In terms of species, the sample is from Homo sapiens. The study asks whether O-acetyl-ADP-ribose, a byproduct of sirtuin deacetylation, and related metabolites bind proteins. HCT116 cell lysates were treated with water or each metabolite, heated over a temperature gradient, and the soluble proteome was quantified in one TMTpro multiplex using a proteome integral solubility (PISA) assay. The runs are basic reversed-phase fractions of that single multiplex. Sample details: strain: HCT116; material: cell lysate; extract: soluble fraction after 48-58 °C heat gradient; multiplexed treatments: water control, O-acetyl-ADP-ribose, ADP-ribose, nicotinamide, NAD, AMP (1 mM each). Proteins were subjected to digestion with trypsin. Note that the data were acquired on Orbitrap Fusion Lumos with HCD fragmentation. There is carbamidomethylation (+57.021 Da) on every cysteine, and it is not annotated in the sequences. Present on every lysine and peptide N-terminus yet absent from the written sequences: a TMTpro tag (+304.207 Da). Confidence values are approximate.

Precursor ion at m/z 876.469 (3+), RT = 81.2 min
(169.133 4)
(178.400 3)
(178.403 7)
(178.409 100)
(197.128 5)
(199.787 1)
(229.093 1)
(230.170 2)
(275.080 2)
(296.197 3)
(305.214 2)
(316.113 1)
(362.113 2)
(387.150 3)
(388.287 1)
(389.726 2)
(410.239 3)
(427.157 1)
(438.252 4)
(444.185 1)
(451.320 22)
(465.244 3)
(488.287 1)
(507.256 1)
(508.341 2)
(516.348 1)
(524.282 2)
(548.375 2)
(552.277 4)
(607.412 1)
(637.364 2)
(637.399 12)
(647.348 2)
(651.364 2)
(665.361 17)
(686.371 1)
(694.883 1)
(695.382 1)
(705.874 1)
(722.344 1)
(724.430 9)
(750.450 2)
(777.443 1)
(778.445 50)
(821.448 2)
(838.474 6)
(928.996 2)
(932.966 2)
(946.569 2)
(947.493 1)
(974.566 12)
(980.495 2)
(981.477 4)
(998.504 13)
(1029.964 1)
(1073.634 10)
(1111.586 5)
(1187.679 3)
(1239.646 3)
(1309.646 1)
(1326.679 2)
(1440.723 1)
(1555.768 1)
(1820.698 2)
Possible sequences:
1) CSLLPVVNNSGAICNSWK, 0.99
PTMs: only the fixed ones | Elemental formula: C102[13C]14H189N27[15N]4O33S2 | Intensity explained: 58% | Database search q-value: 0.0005
Peak identities: 778.45 is b4, 451.32 is y1, 665.36 is b3, 998.50 is y5, 974.57 is b6, 637.40 is y2, 1073.63 is b7, 724.43 is y3, 838.47 is y4, 1111.59 is y6, 197.13 is PV internal, 169.13 is PV-CO internal, 981.48 is y5-NH3, 552.28 is b2, 1187.68 is b8, 465.24 is b1, 296.20 is PVV internal, 410.24 is PVVN internal, 1239.65 is y8, 637.36 is a3, 362.11 is CNS internal, 305.21 is cleaved tag, 275.08 is CN internal, 750.45 is a4, 946.57 is a6, 1326.68 is y9, 647.35 is b3-H2O, 524.28 is a2, 821.45 is y4-NH3, 980.50 is y5-H2O, 229.09 is NN internal, 1440.72 is y10, 1309.65 is y9-NH3